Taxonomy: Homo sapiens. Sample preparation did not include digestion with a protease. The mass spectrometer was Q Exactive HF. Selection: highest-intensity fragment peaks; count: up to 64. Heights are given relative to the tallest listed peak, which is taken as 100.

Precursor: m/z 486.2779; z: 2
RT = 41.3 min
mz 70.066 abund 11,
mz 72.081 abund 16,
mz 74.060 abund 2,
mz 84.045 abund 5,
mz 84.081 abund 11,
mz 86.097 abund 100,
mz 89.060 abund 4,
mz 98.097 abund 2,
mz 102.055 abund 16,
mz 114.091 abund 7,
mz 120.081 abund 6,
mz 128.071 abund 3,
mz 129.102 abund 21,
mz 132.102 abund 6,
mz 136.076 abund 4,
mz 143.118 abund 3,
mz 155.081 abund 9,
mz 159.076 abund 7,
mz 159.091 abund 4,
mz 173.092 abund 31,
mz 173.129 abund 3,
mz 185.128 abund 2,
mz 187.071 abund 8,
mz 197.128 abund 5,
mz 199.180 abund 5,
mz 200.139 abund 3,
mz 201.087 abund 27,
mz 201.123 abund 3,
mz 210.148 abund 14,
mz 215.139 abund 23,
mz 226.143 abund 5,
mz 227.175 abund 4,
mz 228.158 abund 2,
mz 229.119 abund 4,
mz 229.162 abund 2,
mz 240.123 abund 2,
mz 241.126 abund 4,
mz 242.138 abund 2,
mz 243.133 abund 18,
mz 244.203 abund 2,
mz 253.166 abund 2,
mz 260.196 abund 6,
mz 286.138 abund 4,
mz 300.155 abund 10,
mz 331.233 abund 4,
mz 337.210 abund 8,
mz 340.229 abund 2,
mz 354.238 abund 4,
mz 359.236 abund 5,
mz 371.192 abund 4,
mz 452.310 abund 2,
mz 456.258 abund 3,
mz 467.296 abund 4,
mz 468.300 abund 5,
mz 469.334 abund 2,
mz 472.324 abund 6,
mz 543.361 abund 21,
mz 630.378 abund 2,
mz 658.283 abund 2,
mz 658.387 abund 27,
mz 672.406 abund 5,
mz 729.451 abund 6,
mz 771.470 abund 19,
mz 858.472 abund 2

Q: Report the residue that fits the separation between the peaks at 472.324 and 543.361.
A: The residue mass of alanine (A) is 71.037, which matches the gap of 71.037.

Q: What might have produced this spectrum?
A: AELDALRAL [99%]

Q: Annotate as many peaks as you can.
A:
  132.102 y1 +L
  359.236 y3 +RA
  472.324 y4 +L
  543.361 y5 +A
  658.387 y6 +D
  771.470 y7 +L
  201.087 b2 +AE
  114.091 y1-H2O
  185.128 y2-H2O
  173.092 a2
  159.076 internal DA-CO
  187.071 internal DA
  201.123 internal LD-CO
  215.139 internal EL-CO
  229.119 internal LD
  243.133 internal EL
  300.155 internal LDA
  456.258 internal DALR
  84.045 imm E-H2O
  86.097 imm L/I
  102.055 imm E

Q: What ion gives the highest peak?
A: The peak at m/z 86.097 belongs to imm L/I, i.e. the immonium ion of leucine or isoleucine.

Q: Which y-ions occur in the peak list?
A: y1, y3, y4, y5, y6 and y7.

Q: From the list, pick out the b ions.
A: b2.